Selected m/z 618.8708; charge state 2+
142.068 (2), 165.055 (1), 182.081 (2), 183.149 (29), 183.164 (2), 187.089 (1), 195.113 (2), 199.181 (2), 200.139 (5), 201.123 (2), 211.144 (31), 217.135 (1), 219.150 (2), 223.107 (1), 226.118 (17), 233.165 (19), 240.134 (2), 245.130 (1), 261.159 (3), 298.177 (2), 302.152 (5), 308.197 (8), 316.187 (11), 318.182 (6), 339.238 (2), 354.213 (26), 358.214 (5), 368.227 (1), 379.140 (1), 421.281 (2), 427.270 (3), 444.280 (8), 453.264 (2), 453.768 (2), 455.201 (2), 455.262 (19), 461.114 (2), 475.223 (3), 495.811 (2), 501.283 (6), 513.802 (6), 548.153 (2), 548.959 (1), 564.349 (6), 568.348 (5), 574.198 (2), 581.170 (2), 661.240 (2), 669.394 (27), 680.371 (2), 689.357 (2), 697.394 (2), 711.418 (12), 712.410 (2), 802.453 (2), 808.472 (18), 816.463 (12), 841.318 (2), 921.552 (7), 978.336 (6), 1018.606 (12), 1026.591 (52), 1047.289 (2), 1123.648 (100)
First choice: IPPLFPQKPLS
Assignment confidence: very high
Formula: C61H97N13O14 | Intensity explained: 82% | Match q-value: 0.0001 | Species: Homo sapiens | Measured neutral mass: 1235.727 Da
Peak identities: 316.187: y3, 444.280: y4, 669.394: y6, 816.463: y7, 1026.591: y9, 513.802: y9^2+, 1123.648: y10, 211.144: b2, 308.197: b3, 421.281: b4, 568.348: b5, 921.552: b8, 1018.606: b9, 201.123: y2-H2O, 298.177: y3-H2O, 183.149: a2, 195.113: int(PP), 217.135: int(FP-CO), 226.118: int(PQ), 233.165: int(LF-CO), 245.130: int(FP), 261.159: int(LF), 339.238: int(KPL), 354.213: int(PQK), 358.214: int(PLF), 455.262: int(PPLF), 501.283: int(FPQK), 564.349: int(PQKPL), 680.371: int(PPLFPQ), 711.418: int(PLFPQK)

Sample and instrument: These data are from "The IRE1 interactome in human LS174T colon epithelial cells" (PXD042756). In terms of species, the sample is from Homo sapiens. Recorded for this sample: strain: LS174T; material: colon epithelial cell line. The peptides result from digestion with trypsin. Spectra from Q Exactive. Where isotope peaks gave a fragment's charge, it was converted to its singly charged m/z.